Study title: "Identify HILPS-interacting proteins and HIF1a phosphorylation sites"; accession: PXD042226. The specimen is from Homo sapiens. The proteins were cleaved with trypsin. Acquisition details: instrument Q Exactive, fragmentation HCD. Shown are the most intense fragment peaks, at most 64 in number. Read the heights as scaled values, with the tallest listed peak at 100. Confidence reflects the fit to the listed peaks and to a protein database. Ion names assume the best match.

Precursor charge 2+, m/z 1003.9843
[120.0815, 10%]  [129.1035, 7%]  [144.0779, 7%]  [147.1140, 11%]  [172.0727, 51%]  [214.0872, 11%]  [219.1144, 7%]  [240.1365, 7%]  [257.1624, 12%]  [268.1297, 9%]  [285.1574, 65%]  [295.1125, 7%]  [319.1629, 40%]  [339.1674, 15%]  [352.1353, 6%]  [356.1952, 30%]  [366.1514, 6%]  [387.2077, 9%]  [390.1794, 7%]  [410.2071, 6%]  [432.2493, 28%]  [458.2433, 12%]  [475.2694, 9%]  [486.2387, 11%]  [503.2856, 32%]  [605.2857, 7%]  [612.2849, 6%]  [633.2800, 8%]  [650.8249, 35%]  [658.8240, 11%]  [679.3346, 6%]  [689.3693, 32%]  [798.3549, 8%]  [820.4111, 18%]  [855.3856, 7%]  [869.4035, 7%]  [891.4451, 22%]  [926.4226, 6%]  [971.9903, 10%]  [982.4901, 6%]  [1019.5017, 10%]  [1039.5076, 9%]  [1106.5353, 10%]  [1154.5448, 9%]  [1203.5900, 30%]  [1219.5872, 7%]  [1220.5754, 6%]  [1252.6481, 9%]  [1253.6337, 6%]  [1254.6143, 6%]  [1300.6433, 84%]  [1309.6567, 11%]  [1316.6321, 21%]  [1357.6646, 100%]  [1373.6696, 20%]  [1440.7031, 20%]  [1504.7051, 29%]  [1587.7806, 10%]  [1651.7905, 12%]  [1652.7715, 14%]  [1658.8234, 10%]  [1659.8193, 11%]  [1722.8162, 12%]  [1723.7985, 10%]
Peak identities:
m/z 147.11: y1
m/z 319.16: y3
m/z 432.25: y4
m/z 503.29: y5
m/z 689.37: y6
m/z 820.41: y7
m/z 891.45: y8
m/z 1019.50: y9
m/z 1106.54: y10
m/z 1203.59: y11
m/z 1300.64: y12
m/z 650.82: y12²⁺
m/z 1357.66: y13
m/z 679.33: y13²⁺
m/z 1504.71: y14
m/z 1722.82: y16
m/z 172.07: b2
m/z 285.16: b3
m/z 356.20: b4
m/z 129.10: y1-H2O
m/z 1440.70: y14-CH4SO
m/z 1587.78: y15-CH4SO
m/z 268.13: b3-NH3
m/z 339.17: b4-NH3
m/z 486.24: b5-NH3
m/z 633.28: b6-NH3
m/z 144.08: a2
m/z 257.16: a3
m/z 971.99: prec-CH4SO²⁺
m/z 219.11: internal-AF
m/z 295.11: internal-FM(+15.99)
m/z 352.14: internal-FM(+15.99)G
m/z 366.15: internal-AFM(+15.99)
m/z 410.21: internal-PPSQ
m/z 612.28: internal-PPSQAM
m/z 120.08: immonium F
Peptide: NGIAFM(+15.99)GPPSQAMWALGDK [confident, 99%]
Formula: C89H135N23O26S2
Calculated monoisotopic mass: 2005.9390 Da
Precursor error: +7.5 ppm
Intensity explained: 75%
Bond coverage: 16 of 18
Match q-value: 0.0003
Residues the ladder does not order: N1-G2, G17-D18